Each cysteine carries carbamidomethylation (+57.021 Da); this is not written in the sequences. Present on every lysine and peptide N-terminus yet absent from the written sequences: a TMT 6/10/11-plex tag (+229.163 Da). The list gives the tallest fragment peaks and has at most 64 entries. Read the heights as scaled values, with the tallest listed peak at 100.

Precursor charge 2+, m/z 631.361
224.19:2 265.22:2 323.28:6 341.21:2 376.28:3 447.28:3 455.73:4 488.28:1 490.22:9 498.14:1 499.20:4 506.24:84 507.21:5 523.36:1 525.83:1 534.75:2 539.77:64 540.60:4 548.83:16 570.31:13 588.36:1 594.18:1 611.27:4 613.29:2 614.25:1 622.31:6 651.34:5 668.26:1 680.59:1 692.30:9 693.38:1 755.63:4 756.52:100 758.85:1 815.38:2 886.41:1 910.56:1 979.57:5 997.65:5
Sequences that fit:
#1 NLLWPGSVF - almost certain
Mods: only the fixed ones; Theoretical neutral mass: 1260.7069 Da; Intensity explained: 61%; Cleavages seen: 4 of 8; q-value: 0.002; From protein: Radial spoke head protein 9 homolog (PAPYR_6266, A0ABQ8UFW8); Residues: 274-282; Species: Paratrimastix pyriformis
Peak assignments: {"265.22": "y2", "506.24": "y5", "507.21": "y5 13C", "570.31": "b3", "622.31": "prec-H2O++", "692.30": "y6", "693.38": "y6 13C", "756.52": "b4", "910.56": "b6", "979.57": "b7-H2O", "997.65": "b7"}

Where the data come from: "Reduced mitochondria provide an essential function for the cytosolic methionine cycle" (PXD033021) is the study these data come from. Organism: Paratrimastix pyriformis. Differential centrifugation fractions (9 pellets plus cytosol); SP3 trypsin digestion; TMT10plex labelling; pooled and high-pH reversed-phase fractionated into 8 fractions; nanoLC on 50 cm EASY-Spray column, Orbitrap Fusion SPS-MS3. The sample: material: cells; tmt channels: differential centrifugation subcellular fractions (LOPIT). Proteins were cut into peptides with trypsin. Instrument used: Orbitrap Fusion. Fragmentation used: CID. Fragment tolerance: 0.5 m/z.